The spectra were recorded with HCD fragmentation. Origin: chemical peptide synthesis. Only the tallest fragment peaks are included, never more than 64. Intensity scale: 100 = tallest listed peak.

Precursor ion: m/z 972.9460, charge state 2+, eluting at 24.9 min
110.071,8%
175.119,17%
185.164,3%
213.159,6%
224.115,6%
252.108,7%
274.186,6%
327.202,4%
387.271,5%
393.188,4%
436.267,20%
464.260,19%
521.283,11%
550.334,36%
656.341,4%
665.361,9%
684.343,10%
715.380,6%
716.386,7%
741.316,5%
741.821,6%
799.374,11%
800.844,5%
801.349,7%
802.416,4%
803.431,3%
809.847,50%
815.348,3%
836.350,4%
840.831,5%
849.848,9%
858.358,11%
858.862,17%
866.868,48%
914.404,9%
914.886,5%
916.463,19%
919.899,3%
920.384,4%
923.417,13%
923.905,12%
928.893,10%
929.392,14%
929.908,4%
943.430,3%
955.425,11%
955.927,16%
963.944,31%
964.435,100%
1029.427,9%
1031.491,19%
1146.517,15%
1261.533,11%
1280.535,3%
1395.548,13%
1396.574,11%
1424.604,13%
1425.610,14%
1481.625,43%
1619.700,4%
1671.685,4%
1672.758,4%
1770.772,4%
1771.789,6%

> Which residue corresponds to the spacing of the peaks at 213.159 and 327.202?
A difference of 114.043 is observed; it matches asparagine (N), residue mass 114.043.

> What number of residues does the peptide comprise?
A total of 16 residues.

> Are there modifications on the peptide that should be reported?
The answer is no.

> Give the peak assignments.
175.119 -> y(1) +R, 274.186 -> y(2) +V, 387.271 -> y(3) +I, 550.334 -> y(4) +Y, 665.361 -> y(5) +D, 802.416 -> y(6) +H, 916.463 -> y(7) +N, 1031.491 -> y(8) +D, 1146.517 -> y(9) +D, 1261.533 -> y(10) +D, 1424.604 -> y(11) +Y, 1481.625 -> y(12) +G, 741.316 -> y(12) 2+, 809.847 -> y(13) 2+ +H, 866.868 -> y(14) 2+ +N, 923.417 -> y(15) 2+ +L, 213.159 -> b(2) +VL, 327.202 -> b(3) +N, 464.260 -> b(4) +H, 521.283 -> b(5) +G, 684.343 -> b(6) +Y, 799.374 -> b(7) +D, 914.404 -> b(8) +D, 1029.427 -> b(9) +D, 1280.535 -> b(11) +NH, 1395.548 -> b(12) +D, 1671.685 -> b(14) +YI, 836.350 -> b(14) 2+, 1770.772 -> b(15) +V, 800.844 -> y(13)-H2O 2+, 858.358 -> y(14)-NH3 2+, 185.164 -> a(2), 436.267 -> a(4), 963.944 -> p-H2O 2+, 964.435 -> p-NH3 2+, 224.115 -> int(NH-CO), 252.108 -> int(NH), 110.071 -> imm H, 741.821 -> y(12) 2+ isotope, 801.349 -> y(13)-H2O 2+ isotope, 858.862 -> y(14)-NH3 2+ isotope, 1425.610 -> y(11) isotope, 1771.789 -> b(15) isotope

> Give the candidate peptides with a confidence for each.
VLNHGYDDDNHDYIVR (99%)